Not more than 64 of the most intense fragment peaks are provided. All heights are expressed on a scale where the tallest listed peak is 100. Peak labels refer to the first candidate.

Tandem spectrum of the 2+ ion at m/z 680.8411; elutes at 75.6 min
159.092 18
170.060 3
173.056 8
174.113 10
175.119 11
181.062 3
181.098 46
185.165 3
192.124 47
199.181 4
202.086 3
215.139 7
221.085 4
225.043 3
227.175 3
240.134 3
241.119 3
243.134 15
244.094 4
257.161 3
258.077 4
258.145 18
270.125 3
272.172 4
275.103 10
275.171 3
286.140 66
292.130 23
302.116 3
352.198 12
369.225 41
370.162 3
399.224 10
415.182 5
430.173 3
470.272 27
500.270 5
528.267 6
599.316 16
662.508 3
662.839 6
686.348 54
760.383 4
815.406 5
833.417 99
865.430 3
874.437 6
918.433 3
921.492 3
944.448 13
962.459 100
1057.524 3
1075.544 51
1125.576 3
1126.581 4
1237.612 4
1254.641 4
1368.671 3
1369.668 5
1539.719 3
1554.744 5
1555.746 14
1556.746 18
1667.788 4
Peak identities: y1 +R = 175.119, y2 +P = 272.172, y3 +P = 369.225, y4 +T = 470.272, y5 +E = 599.316, y6 +S = 686.348, y7 +F = 833.417, y8 +E = 962.459, y9 +L = 1075.544, b2 +DG = 173.056, b3 +L = 286.140, b4 +L = 399.224, b5 +E = 528.267, y3-NH3 = 352.198, y7-H2O = 815.406, y8-H2O = 944.448, y9-H2O = 1057.524, a3 = 258.145, a5 = 500.270, internal-LL-CO = 199.181, internal-LE-CO = 215.139, internal-LL = 227.175, internal-LE = 243.134, internal-SETP = 415.182
Suggested sequence: DGLLEFSETPPR
Estimated confidence: 99%
Runners-up: none found
PTMs: none; Formula: C60H93N15O21; Calculated mass: 1359.6670 Da

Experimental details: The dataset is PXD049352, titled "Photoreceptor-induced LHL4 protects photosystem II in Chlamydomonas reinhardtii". Sample: Chlamydomonas reinhardtii. Mildly lysed cells crosslinked with DMTMM, thylakoids purified and separated by BN-PAGE; LHL4 bands excised, re-crosslinked, in-gel digested; 180 min LC gradient, Orbitrap Exploris 480, stepped HCD, charge 3-8. The enzyme used for digestion was trypsin. Instrument | Orbitrap Exploris 480.